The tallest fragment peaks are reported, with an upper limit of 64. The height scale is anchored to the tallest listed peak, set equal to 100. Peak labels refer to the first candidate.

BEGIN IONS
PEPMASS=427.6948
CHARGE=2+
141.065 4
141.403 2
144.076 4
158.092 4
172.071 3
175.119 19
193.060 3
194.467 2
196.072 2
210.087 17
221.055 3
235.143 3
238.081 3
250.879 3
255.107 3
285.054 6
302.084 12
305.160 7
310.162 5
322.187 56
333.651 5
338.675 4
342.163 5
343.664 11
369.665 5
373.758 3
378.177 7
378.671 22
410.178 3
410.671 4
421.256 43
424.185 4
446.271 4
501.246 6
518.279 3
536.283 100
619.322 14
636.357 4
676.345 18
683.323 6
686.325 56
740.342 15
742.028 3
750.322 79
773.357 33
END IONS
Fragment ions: 175.119 = y1 +R; 322.187 = y2 +F; 421.256 = y3 +V; 536.283 = y4 +D; 683.323 = y5 +M[+15.9949]; 342.163 = y5^2; 740.342 = y6 +G; 172.071 = b2 +NG; 158.092 = y1-NH3; 305.160 = y2-NH3; 518.279 = y4-H2O; 619.322 = y5-CH4SO; 310.162 = y5-CH4SO^2; 333.651 = y5-NH3^2; 676.345 = y6-CH4SO; 255.107 = b3-CH4SO; 302.084 = b3-NH3; 144.076 = a2
Best candidate: NGM[+15.9949]DVFR, probability 99%
PTMs: oxidation on M3
Formula: C35H55N11O12S
Calculated monoisotopic mass: 853.3752 Da
Share of listed intensity explained: 52%
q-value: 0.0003
Observed mass: 853.375 Da
Order not fixed by the main ion series: none

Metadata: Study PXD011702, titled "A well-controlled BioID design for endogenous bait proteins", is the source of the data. The sample analysed here came from Homo sapiens. Recorded for this sample: strain: HCT116; material: cells; treatment: doxorubicin and biotin; dose: doxorubicin 1 µM; biotin 50 µM; time: 24 h; medium: McCoy's 5A with dialyzed FBS; extract: streptavidin enrichment of biotinylated proteins. Protease for the digest: trypsin. The mass spectrometer used for acquisition was Q Exactive. Fragments with a clear isotope pattern were recalculated as singly charged ions.